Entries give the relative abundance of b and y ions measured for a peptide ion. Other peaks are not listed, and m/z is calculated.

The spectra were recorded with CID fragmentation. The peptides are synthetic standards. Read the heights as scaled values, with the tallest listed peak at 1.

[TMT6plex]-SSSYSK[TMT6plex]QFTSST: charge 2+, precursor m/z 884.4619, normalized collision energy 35
- 317.202 0.02 b_1
- 404.234 0.01 b_2
- 491.266 0.03 b_3
- 549.813 0.04 b_6(2+)
- 613.843 0.08 b_7(2+)
- 639.332 0.01 y_9(2+)
- 654.330 0.04 b_4
- 670.304 0.02 y_6
- 682.848 0.01 y_10(2+)
- 687.377 0.39 b_8(2+)
- 726.364 0.02 y_11(2+)
- 737.901 0.15 b_9(2+)
- 741.362 0.04 b_5
- 781.417 0.13 b_10(2+)
- 824.933 1.00 b_11(2+)
- 1027.562 0.02 y_7
- 1098.620 0.02 b_6
- 1114.594 0.04 y_8
- 1226.678 0.02 b_7
- 1277.657 0.04 y_9
- 1364.690 0.02 y_10
- 1451.722 0.02 y_11

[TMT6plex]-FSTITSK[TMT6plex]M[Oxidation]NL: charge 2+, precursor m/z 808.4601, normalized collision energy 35
- 377.239 0.11 b_1
- 464.271 0.05 b_2
- 565.318 0.09 b_3
- 612.374 0.21 b_7(2+)
- 678.402 0.16 b_4
- 685.891 0.12 b_8(2+)
- 742.913 1.00 b_9(2+)
- 750.438 0.05 y_4
- 779.450 0.14 b_5
- 837.470 0.07 y_5
- 866.482 0.04 b_6
- 938.518 0.16 y_6
- 1051.602 0.04 y_7
- 1152.650 0.05 y_8
- 1239.682 0.11 y_9

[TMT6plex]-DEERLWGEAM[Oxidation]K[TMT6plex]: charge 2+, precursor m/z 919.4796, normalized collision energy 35
- 345.197 0.09 b_1
- 376.276 0.11 y_1
- 474.240 0.10 b_2
- 523.311 0.02 y_2
- 529.777 0.02 b_6(2+)
- 594.348 0.20 y_3
- 603.282 0.12 b_3
- 618.342 0.15 y_8(2+)
- 622.809 0.02 b_8(2+)
- 682.863 0.30 y_9(2+)
- 723.391 0.02 y_4
- 731.845 0.03 b_10(2+)
- 747.385 1.00 y_10(2+)
- 759.383 0.11 b_4
- 780.412 0.11 y_5
- 872.468 0.08 b_5
- 966.492 0.08 y_6
- 1058.547 0.13 b_6
- 1079.576 0.07 y_7
- 1115.568 0.06 b_7
- 1235.677 0.10 y_8
- 1244.611 0.39 b_8
- 1315.648 0.08 b_9
- 1364.719 0.06 y_9
- 1462.683 0.07 b_10
- 1493.762 0.06 y_10

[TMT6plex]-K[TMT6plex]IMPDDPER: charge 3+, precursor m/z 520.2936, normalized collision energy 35
- 175.119 0.02 y_1
- 294.218 0.01 b_1(2+)
- 350.760 0.03 b_2(2+)
- 401.214 0.40 y_3
- 416.280 0.08 b_3(2+)
- 579.833 1.00 b_6(2+)
- 692.881 0.05 b_8(2+)
- 728.321 0.02 y_6

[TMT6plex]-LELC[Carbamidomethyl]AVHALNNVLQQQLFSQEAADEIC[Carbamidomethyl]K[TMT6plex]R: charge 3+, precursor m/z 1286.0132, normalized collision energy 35
- 403.249 0.01 y_4(2+)
- 467.771 0.07 y_5(2+)
- 472.297 0.11 b_2
- 525.284 0.04 y_6(2+)
- 526.792 0.04 b_7(2+)
- 532.377 0.04 y_2
- 560.803 0.04 y_7(2+)
- 562.310 0.03 b_8(2+)
- 585.381 0.10 b_3
- 596.321 0.02 y_8(2+)
- 660.843 0.02 y_9(2+)
- 675.874 0.05 b_10(2+)
- 692.407 0.06 y_3
- 732.895 0.12 b_11(2+)
- 745.412 0.19 b_4
- 768.388 0.15 y_11(2+)
- 782.429 0.21 b_12(2+)
- 805.492 0.08 y_4
- 816.449 0.21 b_5
- 838.971 0.35 b_13(2+)
- 898.464 0.17 y_13(2+)
- 903.001 0.18 b_14(2+)
- 915.517 0.27 b_6
- 934.534 0.25 y_5
- 962.493 0.10 y_14(2+)
- 967.030 0.08 b_15(2+)
- 1026.523 0.24 y_15(2+)
- 1031.059 0.68 b_16(2+)
- 1049.561 0.28 y_6
- 1052.576 1.00 b_7
- 1087.601 0.24 b_17(2+)
- 1090.552 0.36 y_16(2+)
- 1120.598 0.20 y_7
- 1123.613 0.30 b_8
- 1147.094 0.12 y_17(2+)
- 1161.135 0.22 b_18(2+)
- 1191.635 0.45 y_8
- 1196.628 0.33 y_18(2+)
- 1204.651 0.19 b_19(2+)
- 1236.697 0.40 b_9
- 1253.650 0.97 y_19(2+)
- 1268.681 0.42 b_20(2+)
- 1310.671 0.14 y_20(2+)
- 1320.678 0.15 y_9
- 1333.202 0.24 b_21(2+)
- 1350.740 0.17 b_10
- 1367.213 0.17 y_21(2+)
- 1368.721 0.15 b_22(2+)
- 1402.732 0.34 y_22(2+)
- 1448.736 0.10 y_10
- 1461.753 0.31 b_24(2+)
- 1464.783 0.11 b_11
- 1471.261 0.36 y_23(2+)
- 1520.795 0.18 y_24(2+)
- 1526.274 0.18 b_25(2+)
- 1535.769 0.24 y_11
- 1556.314 0.14 y_25(2+)
- 1563.851 0.19 b_12
- 1582.816 0.10 b_26(2+)
- 1662.831 0.07 b_27(2+)
- 1676.936 0.64 b_13
- 1682.837 0.18 y_12
- 1692.871 0.15 y_27(2+)
- 1757.393 0.16 y_28(2+)
- 1795.921 0.14 y_13
- 1804.994 0.14 b_14
- 1841.460 0.17 b_28(2+)
- 1923.980 0.04 y_14
- 1933.053 0.04 b_15

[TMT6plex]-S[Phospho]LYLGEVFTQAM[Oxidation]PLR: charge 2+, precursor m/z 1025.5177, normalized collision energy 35
- 385.256 0.15 y_3
- 397.169 0.17 b_1
- 416.721 0.02 y_7(2+)
- 490.255 0.12 y_8(2+)
- 510.253 0.08 b_2
- 532.291 0.08 y_4
- 539.789 0.05 y_9(2+)
- 603.328 0.17 y_5
- 604.311 0.08 y_10(2+)
- 673.316 0.42 b_3
- 689.363 0.10 y_12(2+)
- 731.387 0.23 y_6
- 770.895 0.15 y_13(2+)
- 786.400 0.48 b_4
- 827.437 0.13 y_14(2+)
- 832.435 0.32 y_7
- 843.422 0.41 b_5
- 972.464 0.87 b_6
- 979.503 1.00 y_8
- 1071.532 0.41 b_7
- 1078.571 0.44 y_9
- 1207.614 0.21 y_10
- 1218.601 0.22 b_8
- 1264.635 0.68 y_11
- 1319.649 0.09 b_9
- 1377.719 0.38 y_12
- 1447.707 0.09 b_10
- 1518.744 0.17 b_11
- 1540.783 0.17 y_13
- 1653.867 0.18 y_14
- 1665.780 0.12 b_12
- 1875.917 0.07 b_14

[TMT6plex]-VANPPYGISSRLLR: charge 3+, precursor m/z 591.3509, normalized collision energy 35
- 175.119 0.10 y_1
- 288.203 0.05 y_2
- 322.714 0.02 y_5(2+)
- 329.239 0.14 b_1
- 366.230 0.02 y_6(2+)
- 400.276 0.15 b_2
- 401.287 0.14 y_3
- 422.772 0.04 y_7(2+)
- 451.283 0.06 y_8(2+)
- 514.319 1.00 b_3
- 532.814 0.04 y_9(2+)
- 557.388 0.11 y_4
- 581.341 0.13 y_10(2+)
- 611.371 0.07 b_4
- 629.867 0.52 y_11(2+)
- 644.420 0.02 y_5
- 686.888 0.35 y_12(2+)
- 708.424 0.02 b_5
- 722.407 0.63 y_13(2+)
- 731.452 0.07 y_6
- 742.925 0.27 b_12(2+)
- 799.467 0.58 b_13(2+)
- 844.536 0.02 y_7
- 871.488 0.05 b_6
- 901.558 0.04 y_8
- 928.509 0.11 b_7
- 1041.593 0.02 b_8
- 1064.621 0.01 y_9
- 1161.674 0.02 y_10